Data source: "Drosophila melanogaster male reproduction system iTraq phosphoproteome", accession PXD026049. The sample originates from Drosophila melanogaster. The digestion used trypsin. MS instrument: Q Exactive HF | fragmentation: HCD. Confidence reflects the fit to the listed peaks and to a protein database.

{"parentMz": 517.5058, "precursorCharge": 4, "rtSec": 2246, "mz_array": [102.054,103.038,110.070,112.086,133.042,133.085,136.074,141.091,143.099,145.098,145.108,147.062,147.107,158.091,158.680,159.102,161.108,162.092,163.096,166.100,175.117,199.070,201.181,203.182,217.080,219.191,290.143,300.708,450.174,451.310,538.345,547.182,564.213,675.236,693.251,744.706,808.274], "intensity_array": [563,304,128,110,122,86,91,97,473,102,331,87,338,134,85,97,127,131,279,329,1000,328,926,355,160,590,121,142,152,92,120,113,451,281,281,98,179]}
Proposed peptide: [+304.2054]-K[+304.2054]LS[+79.9663]ELDENC[+57.0215]DR, almost certain, 99%
Modifications: an iTRAQ 8-plex tag on the N-terminus, an iTRAQ 8-plex tag on K1, phosphorylation on S3 and carbamidomethylation on C9 | Precursor mass error: -1.2 ppm | Cleavages seen: 6 of 10 | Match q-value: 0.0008 | From protein: GH11706p (Dmel\CG14355, Q9VFM5) | Precursor neutral mass: 2065.994 Da
Assignments:
y1 175.117
y2 290.143
y3 450.174
y4 564.213
y5 693.251
y6 808.274
y1-NH3 158.091
y3-NH3++ 217.080
y4-NH3 547.182
y5-H2O 675.236
imm. E 102.054
imm. R-NH3 112.086
imm. C(cam) 133.042